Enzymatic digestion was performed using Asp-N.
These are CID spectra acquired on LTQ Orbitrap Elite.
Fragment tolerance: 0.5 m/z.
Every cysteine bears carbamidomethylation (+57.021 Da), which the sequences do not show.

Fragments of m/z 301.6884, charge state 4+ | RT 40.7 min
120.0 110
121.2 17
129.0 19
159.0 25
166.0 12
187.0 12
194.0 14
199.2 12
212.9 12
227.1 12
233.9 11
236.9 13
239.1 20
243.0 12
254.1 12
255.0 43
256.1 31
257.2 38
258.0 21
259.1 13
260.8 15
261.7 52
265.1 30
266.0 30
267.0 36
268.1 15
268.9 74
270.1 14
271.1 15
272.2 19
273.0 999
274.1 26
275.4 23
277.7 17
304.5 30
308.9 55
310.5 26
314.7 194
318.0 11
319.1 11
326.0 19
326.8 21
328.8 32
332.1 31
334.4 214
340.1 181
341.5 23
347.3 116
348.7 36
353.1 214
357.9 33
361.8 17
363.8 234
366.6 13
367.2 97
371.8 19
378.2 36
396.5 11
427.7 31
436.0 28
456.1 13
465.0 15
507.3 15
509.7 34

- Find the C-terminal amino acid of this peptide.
  The residue is phenylalanine (F).

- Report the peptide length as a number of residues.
  The peptide is 10 residues long.

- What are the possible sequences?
  #1 DAKRLIGRKF: 99%

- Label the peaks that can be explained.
  m/z 120.0: Imm-F
m/z 159.0: a(2)
m/z 340.1: y(8)^3 or b(6)-H2O^2
m/z 347.3: b(9)^3
m/z 363.8: y(9)^3
m/z 367.2: y(6)^2